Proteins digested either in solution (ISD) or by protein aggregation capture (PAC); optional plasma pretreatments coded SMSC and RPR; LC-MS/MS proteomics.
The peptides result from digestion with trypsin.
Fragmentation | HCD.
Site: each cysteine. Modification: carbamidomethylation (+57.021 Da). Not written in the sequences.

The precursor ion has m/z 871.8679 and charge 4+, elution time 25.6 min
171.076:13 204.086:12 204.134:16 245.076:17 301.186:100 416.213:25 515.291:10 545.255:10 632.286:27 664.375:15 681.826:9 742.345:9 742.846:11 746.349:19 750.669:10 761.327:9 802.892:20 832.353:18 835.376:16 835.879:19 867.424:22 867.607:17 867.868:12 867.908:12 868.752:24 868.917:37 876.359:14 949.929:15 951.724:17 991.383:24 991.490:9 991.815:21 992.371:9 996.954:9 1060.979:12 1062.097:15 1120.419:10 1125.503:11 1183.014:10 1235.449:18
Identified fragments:
* 301.19 = y3
* 632.29 = y6
* 416.21 = y4
* 991.38 = y9
* 802.89 = b14^2
* 746.35 = b13^2
* 1235.45 = y11
* 951.72 = b25^3
* 867.61 = precursor-17^4
* 245.08 = internal ED
* 204.13 = y2
* 664.38 = b6
* 1062.10 = b28^3
* 876.36 = y8
* 1060.98 = b19^2
* 1125.50 = b20^2
* 750.67 = b20^3
* 545.26 = y5
* 1183.01 = b21^2
* 1120.42 = y10
* 761.33 = y7
* 996.95 = b18^2
* 681.83 = b12^2
Ranked matches:
#1 LKDLGHPVEEEDELESGDQEDEDDESEDPGK | 0.99
Modifications: none | Formula: C141H214N36O67 | Monoisotopic mass: 3483.4445 Da | Precursor mass error: -0.6 ppm | Intensity explained: 62% | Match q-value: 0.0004 | Neutral mass: 3483.442 Da | Order not fixed by the main ion series: L1-H6, P7-D12, E15-D18, G30-K31